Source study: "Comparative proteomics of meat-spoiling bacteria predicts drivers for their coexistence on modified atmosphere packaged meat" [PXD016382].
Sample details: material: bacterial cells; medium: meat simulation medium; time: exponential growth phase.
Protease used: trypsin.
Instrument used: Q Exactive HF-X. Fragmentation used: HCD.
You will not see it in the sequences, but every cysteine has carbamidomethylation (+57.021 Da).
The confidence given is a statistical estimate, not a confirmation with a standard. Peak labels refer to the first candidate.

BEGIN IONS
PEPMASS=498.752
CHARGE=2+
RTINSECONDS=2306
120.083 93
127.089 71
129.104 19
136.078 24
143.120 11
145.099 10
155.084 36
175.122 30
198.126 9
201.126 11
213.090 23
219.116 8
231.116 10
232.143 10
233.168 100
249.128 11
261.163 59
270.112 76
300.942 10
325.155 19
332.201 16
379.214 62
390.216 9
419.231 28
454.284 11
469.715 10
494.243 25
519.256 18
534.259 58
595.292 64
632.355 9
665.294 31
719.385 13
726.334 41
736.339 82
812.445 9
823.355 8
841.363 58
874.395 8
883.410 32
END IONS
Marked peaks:
120.083: imm. F
129.104: y(1)-18
219.116: FA internal
233.168: a(2)
261.163: b(2)
332.201: b(3)
419.231: y(4)
534.259: y(5)
665.294: y(6)
736.339: b(7)
883.410: y(8)
Putative peptide: IFAMN[Deamidated]GTNK - 0.90 / IFAMNGTN[Deamidated]K - 0.10
Localization is not certain.
Elemental formula: C43H69N11O14S
Intensity explained: 43%
Measured neutral mass: 995.489 Da